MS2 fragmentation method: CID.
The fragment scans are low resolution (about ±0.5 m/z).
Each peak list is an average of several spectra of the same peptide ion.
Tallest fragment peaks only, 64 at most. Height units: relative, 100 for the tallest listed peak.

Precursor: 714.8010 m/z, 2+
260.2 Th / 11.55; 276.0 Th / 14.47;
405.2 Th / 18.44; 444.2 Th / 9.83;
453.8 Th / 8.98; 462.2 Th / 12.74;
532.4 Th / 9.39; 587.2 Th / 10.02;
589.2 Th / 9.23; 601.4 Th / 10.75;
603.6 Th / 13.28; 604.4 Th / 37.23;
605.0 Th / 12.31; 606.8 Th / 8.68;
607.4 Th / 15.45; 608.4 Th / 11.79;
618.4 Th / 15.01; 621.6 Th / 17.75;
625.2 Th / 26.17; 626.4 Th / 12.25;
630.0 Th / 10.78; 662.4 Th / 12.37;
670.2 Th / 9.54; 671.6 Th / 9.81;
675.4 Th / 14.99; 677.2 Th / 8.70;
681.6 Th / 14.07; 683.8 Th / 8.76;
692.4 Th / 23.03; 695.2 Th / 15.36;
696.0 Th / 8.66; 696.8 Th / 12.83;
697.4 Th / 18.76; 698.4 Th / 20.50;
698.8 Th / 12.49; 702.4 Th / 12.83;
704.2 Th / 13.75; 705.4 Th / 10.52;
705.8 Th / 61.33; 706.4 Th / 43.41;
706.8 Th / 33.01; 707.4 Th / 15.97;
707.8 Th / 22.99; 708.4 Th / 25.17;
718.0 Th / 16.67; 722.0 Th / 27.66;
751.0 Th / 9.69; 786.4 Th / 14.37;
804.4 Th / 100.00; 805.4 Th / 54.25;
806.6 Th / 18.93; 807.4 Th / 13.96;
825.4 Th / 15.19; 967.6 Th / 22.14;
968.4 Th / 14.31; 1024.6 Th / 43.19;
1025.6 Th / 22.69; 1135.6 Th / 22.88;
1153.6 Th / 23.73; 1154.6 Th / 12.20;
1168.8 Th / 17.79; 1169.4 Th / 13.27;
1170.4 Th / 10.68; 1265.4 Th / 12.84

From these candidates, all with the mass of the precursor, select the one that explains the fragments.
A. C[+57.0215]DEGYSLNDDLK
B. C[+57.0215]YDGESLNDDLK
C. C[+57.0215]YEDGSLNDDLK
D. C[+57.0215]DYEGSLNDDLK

A fits best. Matched b and y ions stand at 12 for A, 6 for B, 6 for C and 8 for D.

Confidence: 0.99
Peak annotations: y2 +LK (260.2), y5 +NDD (604.4), y7 +SL (804.4), y8 +Y (967.6), y9 +G (1024.6), y10 +E (1153.6), b2 +C[+57.0215]D (276.0), b3 +E (405.2), b4 +G (462.2), b5 +Y (625.2), b7 +SL (825.4), b10 +NDD (1169.4), y10-H2O (1135.6), b4-H2O (444.2), parent-H2O^2 (705.8), y7 M+1 (805.4), y8 M+1 (968.4), y9 M+1 (1025.6), y10 M+1 (1154.6), b10 M+1 (1170.4)